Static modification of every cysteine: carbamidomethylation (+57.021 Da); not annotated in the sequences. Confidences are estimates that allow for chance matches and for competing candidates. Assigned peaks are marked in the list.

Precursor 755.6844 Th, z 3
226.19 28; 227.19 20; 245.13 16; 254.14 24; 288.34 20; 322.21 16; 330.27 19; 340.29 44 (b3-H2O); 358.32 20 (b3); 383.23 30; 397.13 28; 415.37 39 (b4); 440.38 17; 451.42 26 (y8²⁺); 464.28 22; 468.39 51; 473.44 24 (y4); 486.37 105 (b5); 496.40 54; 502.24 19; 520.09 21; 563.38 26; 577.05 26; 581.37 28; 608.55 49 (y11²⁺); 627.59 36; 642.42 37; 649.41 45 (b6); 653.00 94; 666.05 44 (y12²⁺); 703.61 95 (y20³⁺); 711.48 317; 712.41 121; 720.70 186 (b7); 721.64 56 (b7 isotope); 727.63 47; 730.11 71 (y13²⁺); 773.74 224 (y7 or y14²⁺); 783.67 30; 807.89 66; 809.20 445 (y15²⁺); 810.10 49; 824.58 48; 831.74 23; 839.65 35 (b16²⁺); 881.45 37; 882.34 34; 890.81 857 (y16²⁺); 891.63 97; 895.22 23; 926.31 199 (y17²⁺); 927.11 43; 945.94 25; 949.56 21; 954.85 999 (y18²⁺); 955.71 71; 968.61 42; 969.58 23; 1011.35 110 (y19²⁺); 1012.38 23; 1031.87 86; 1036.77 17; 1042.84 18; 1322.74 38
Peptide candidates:
#1 [Acetyl]-DSLGAYASQDANEQGQDLGKR | 85%
#2 something unlisted | 15%
Mods: acetylation on the N-terminus; Elemental formula: C92H145N29O38; Mass error: +0.4 ppm; Explained intensity: 66%; Backbone bonds with an ion: 13 of 20; Source protein: 182 kDa tankyrase-1-binding protein (TNKS1BP1, Q9C0C2); Precursor neutral mass: 2264.031 Da; Order not shown by the fragments: A11-E13, Q14-Q16, L18-R21

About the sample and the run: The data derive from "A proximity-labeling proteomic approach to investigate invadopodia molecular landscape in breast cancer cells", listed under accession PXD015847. In terms of species, the sample is from Homo sapiens. Experimental condition: strain: MDA-MB-231; material: cells; extract: avidin pulldown of biotinylated proteins. Protease used: trypsin. What were the spectra measured on? LTQ Orbitrap Velos. Expect fragment mass errors of up to 0.5 m/z.